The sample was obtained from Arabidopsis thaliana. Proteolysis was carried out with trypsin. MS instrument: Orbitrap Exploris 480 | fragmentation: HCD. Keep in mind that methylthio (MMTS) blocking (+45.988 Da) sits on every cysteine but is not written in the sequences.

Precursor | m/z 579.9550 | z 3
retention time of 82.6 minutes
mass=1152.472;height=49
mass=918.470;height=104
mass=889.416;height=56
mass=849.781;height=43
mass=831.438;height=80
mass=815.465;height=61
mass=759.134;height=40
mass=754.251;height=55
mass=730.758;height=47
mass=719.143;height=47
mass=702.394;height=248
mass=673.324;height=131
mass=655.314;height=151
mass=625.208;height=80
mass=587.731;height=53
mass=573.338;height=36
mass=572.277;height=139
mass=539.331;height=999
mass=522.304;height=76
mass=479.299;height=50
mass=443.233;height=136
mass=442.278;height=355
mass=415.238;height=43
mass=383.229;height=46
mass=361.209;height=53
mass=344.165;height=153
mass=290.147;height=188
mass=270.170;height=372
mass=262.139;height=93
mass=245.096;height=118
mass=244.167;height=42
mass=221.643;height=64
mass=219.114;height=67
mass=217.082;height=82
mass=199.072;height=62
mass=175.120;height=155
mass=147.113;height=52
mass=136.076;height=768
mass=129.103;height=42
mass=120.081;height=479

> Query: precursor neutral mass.
In daltons, 1736.843, from (m/z − 1.00728) × 3.

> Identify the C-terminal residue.
Arginine, written R.

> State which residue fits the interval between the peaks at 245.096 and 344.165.
The gap comes to 99.069. The residue that fits is valine (V), residue mass 99.068.

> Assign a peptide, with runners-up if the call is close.
PM[Oxidation]VVETFSEYPPLGR
How sure: 0.90
Runners-up: P[Oxidation]MVVETFSEYPPLGR, probability 0.05
These differ only in where the modification sits.

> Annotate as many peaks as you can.
y1 175.120; y4 442.278; y4²⁺ 221.643; y5 539.331; y5²⁺ 270.170; y6 702.394; y7 831.438; y8 918.470; b2 245.096; b3 344.165; b4 443.233; b5 572.277; b6 673.324; y5-NH3 522.304; b6-H2O 655.314; b8-H2O 889.416; a4 415.238; internal SE-H2O 199.072; internal SE 217.082; Imm-F 120.081; Imm-Y 136.076

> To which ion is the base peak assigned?
For m/z 539.331, the assignment is y5: the last 5 residues (PPLGR), charge 1+.

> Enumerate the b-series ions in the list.
b2, b3, b4, b5 and b6.

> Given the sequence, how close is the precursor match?
Calc. m/z 579.9554, error -0.7 ppm.